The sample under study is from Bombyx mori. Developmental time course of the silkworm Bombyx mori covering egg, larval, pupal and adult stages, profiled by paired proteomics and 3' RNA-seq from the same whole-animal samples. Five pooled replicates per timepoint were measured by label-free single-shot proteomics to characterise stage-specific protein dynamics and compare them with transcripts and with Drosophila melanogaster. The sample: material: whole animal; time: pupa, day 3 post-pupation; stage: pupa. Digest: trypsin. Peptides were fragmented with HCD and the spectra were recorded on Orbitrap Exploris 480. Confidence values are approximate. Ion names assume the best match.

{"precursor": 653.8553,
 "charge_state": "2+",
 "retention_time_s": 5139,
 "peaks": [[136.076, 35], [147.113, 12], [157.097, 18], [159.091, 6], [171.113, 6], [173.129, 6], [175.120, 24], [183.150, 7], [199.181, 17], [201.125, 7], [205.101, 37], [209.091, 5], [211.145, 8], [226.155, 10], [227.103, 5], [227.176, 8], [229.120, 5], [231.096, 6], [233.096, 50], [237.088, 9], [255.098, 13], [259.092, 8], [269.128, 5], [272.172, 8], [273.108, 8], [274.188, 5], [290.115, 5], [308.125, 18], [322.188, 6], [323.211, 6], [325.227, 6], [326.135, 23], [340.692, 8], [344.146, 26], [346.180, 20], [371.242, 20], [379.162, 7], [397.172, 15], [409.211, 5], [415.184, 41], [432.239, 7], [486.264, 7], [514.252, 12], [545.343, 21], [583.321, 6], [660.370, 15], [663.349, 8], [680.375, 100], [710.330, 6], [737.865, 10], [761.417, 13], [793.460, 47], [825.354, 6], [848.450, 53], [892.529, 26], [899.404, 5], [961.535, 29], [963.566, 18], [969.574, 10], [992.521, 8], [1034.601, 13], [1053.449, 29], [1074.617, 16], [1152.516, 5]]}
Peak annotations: {"175.120": "y1", "272.172": "y2", "371.242": "y3", "486.264": "y4", "583.321": "y5", "680.375": "y6", "340.692": "y6²⁺", "793.460": "y7", "892.529": "y8", "963.566": "y9", "1034.601": "y10", "273.108": "b2", "344.146": "b3", "415.184": "b4", "514.252": "b5", "663.349": "y6-NH3", "255.098": "b2-H2O", "326.135": "b3-H2O", "397.172": "b4-H2O", "171.113": "int AV", "183.150": "int IP-CO", "211.145": "int IP", "409.211": "int PPDV"}
Proposed sequence: (ac)-ETAAVIPPDVPR 85%; or another sequence or form 15%
Chemical formula: C58H95N15O19 | Error: +2.4 ppm | Share of listed intensity explained: 45% | Residues the ladder does not order: E1-T2